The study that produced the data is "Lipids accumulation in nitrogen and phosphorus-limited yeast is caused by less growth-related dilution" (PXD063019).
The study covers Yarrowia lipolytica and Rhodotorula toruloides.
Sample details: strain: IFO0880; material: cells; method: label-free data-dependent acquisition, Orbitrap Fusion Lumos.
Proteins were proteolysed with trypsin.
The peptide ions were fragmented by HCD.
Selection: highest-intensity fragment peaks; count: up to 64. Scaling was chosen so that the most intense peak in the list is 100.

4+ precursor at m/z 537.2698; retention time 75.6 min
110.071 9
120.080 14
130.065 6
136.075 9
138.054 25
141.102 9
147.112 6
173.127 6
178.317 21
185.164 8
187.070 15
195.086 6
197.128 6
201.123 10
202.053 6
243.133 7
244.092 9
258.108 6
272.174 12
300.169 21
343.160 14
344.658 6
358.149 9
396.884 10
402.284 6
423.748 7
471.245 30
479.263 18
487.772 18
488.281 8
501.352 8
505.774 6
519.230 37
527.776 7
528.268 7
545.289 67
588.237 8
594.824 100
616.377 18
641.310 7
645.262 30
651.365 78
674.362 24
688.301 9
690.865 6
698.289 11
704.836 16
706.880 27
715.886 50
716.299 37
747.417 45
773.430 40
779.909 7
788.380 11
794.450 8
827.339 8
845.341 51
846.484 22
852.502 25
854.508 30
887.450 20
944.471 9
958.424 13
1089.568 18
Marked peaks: 147.112 y1 +K, 402.284 y3 +VR, 501.352 y4 +V, 616.377 y5 +D, 747.417 y6 +M, 846.484 y7 +V, 423.748 y7^2, 487.772 y8^2 +Q, 1089.568 y9 +D, 545.289 y9^2, 594.824 y10^2 +V, 396.884 y10^3, 651.365 y11^2 +L, 715.886 y12^2 +E, 779.909 y14^2 +GA, 195.086 b2 +GH, 358.149 b3 +Y, 588.237 b5 +TE, 645.262 b6 +G, 716.299 b7 +A, 845.341 b8 +E, 958.424 b9 +L, 479.263 y8-NH3^2, 706.880 y12-H2O^2, 698.289 b7-H2O, 827.339 b8-H2O, 688.301 a7, 187.070 internal-EG, 243.133 internal-EL, 244.092 internal-DQ, 258.108 internal-EGA, 343.160 internal-VDQ, 110.071 imm H, 136.075 imm Y
Possible identities:
* GHYTEGAELVDQVMDVVRK [99%]
Mods: none
Mass error: -1.1 ppm
Bond coverage: 15 of 18
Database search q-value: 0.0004